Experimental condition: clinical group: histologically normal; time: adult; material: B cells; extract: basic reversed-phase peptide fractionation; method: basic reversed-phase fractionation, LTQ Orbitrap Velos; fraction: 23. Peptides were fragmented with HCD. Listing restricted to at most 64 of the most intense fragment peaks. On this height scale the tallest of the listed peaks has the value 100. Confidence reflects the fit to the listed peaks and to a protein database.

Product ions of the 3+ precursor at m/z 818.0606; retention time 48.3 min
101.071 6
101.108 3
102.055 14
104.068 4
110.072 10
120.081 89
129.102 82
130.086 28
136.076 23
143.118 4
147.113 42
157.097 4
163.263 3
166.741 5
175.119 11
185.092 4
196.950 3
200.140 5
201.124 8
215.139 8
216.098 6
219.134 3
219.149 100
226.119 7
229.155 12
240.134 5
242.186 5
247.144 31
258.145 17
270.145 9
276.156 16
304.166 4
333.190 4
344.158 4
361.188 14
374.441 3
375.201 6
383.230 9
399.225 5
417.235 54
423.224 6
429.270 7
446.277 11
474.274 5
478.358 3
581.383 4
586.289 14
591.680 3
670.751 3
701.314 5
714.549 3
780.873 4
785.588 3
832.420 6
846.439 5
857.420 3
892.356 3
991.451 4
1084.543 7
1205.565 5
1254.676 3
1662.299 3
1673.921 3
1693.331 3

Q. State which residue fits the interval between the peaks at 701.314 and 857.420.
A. With a residue mass of 156.101, arginine (R) matches the gap of 156.106.

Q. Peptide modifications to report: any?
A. Modifications to report: none.

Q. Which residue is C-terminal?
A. Residue: lysine (K).

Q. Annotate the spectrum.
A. 147.11 y1 +K; 276.16 y2 +E; 423.22 y3 +F; 586.29 y4 +Y; 701.31 y5 +D; 857.42 y6 +R; 1084.54 y8 +NL; 247.14 b2 +FV; 304.17 b3 +G; 361.19 b4 +G; 474.27 b5 +I; 846.44 b8 +KED; 1205.57 b11 +TEE; 129.10 y1-H2O; 130.09 y1-NH3; 258.15 y2-H2O; 219.15 a2; 333.19 a4; 446.28 a5; 157.10 int. VG; 242.19 int. IK; 101.11 immonium K; 102.06 immonium E; 120.08 immonium F; 136.08 immonium Y

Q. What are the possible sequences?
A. FVGGIKEDTEEYNLRDYFEK
Probability correct: 99%

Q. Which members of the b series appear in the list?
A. b2, b3, b4, b5, b8 and b11.